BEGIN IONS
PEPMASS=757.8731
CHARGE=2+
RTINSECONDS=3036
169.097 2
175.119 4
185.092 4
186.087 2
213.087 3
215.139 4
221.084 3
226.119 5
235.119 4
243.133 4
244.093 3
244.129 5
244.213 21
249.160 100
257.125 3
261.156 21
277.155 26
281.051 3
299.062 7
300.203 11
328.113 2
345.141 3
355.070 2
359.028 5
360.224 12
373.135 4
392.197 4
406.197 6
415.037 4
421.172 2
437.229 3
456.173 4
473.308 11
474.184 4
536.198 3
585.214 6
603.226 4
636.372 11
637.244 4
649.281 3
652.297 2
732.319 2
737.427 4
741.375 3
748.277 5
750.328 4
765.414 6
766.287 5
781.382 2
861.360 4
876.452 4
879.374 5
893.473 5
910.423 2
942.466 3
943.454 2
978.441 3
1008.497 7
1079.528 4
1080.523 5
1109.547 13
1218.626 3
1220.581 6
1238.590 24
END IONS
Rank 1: YIETDQEYLVNK - 99%
Calculated mass: 1513.7300 Da | Precursor mass error: +1.1 ppm | Stretches of unproven order: Y1-I2, N11-K12
What each peak is: int. IE-CO = 215.139 | int. IE = 243.133 | int. DQ = 244.093 | y2-NH3 = 244.129 | a2 = 249.160 | y2 = 261.156 | b2 = 277.155 | int. TDQ = 345.141 | y3 = 360.224 | int. DQE = 373.135 | b3 = 406.197 | int. QEY = 421.172 | y4 = 473.308 | int. ETDQ = 474.184 | int. DQEY = 536.198 | y5 = 636.372 | b6-H2O = 732.319 | b6 = 750.328 | y6 = 765.414 | b7-H2O = 861.360 | y7-NH3 = 876.452 | b7 = 879.374 | y7 = 893.473 | y8 = 1008.497 | y9 = 1109.547 | y10-H2O = 1220.581 | y10 = 1238.590

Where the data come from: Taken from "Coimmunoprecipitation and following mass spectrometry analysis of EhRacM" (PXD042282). The sample under study is from Entamoeba histolytica HM-1:IMSS. Conditions of this sample: strain: HM-1:IMSS; material: trophozoites; genotype: empty vector (pEhEx-HA mock); treatment: DSP crosslinking; medium: BIS medium; extract: anti-HA co-immunoprecipitation eluate. Enzyme: trypsin. Instrument = Orbitrap Fusion Lumos.